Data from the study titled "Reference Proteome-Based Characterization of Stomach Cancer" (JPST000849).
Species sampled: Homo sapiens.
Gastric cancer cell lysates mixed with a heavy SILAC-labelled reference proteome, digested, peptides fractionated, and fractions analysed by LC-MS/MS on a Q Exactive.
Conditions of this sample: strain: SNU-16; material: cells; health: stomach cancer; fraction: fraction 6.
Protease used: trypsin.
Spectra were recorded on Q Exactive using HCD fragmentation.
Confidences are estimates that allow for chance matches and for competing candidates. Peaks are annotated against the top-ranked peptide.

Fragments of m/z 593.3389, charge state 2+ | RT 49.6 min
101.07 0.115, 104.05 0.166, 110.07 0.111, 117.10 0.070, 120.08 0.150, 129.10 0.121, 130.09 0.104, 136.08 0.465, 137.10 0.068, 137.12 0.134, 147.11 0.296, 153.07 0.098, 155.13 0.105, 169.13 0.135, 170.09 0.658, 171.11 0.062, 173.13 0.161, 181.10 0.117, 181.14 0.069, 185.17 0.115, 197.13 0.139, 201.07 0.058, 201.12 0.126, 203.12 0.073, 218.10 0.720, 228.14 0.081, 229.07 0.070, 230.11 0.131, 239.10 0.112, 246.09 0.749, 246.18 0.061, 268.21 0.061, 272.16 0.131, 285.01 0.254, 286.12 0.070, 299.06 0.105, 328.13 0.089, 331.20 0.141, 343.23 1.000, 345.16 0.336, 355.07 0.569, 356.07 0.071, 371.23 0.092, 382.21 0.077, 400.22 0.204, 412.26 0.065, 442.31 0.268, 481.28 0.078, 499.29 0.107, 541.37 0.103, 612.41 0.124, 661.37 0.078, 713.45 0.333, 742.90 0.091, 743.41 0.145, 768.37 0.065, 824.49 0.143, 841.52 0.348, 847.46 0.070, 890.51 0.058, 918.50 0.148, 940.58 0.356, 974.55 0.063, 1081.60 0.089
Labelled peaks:
y1: 147.11
y2: 246.18
y3: 343.23
y4: 442.31
y5: 541.37
y6: 612.41
y7: 713.45
y8: 841.52
y9: 940.58
b2: 246.09
b3: 345.16
y1-18: 129.10
y1-17: 130.09
y8-17: 824.49
y8-18^2: 412.26
b2-17: 229.07
b3-17: 328.13
a2: 218.10
int(VP-28): 169.13
int(AV): 171.11
int(VP): 197.13
int(VQ): 228.14
int(QT): 230.11
int(TAV): 272.16
int(TAVV): 371.23
int(VQTA): 400.22
Q immonium: 101.07
M immonium: 104.05
Proposed peptides:
#1 NMVQTAVVPVK (prob. 0.99)
Modified residues: none
Chemical formula: C52H92N14O15S
Calculated mass: 1184.6587 Da
Precursor error: +3.8 ppm
Share of listed intensity explained: 57%
Cleavages seen: 9 of 10
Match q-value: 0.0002
Order not shown by the fragments: N1-M2